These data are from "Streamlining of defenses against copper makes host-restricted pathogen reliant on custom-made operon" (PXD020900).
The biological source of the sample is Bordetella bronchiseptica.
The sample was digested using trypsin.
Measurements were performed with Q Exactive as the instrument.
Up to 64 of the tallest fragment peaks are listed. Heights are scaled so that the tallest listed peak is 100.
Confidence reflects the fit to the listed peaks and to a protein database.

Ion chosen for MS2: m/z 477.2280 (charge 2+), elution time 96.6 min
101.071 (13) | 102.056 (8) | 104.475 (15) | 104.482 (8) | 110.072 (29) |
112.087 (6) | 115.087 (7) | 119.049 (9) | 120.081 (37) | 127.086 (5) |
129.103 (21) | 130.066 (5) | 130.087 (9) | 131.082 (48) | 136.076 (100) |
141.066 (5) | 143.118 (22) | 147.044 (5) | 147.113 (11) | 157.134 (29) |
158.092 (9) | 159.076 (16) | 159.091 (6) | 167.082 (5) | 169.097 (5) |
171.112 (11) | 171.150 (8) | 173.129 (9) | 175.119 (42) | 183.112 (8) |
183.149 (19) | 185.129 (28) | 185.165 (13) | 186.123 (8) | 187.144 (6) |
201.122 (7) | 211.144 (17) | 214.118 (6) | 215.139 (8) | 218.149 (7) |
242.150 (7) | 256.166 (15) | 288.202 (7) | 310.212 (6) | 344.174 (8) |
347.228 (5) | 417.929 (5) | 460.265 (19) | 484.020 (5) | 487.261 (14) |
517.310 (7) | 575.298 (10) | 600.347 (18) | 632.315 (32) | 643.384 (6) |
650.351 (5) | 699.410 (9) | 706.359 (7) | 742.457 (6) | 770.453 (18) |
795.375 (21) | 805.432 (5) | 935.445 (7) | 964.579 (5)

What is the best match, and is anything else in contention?
SAYGDVWR
ID confidence: 0.99

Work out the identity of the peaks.
136.076 [imm(Y)] | 131.082 [a(2)] | 175.119 [y(1)] | 632.315 [y(5)] | 795.375 [y(6)] | 460.265 [y(3)] | 159.076 [b(2)] | 575.298 [y(4)] | 158.092 [y(1)-NH3] | 344.174 [y(2)-NH3] | 159.091 [imm(W)] | 112.087 [imm(R-NH3)] | 141.066 [b(2)-H2O]
Probable co-eluting peptide: ALAVLSPQR [z=2] - 185.129 [b(2)] | 256.166 [b(3)] | 487.261 [y(4)] | 600.347 [y(5)] | 699.410 [y(6)] | 770.453 [y(7)]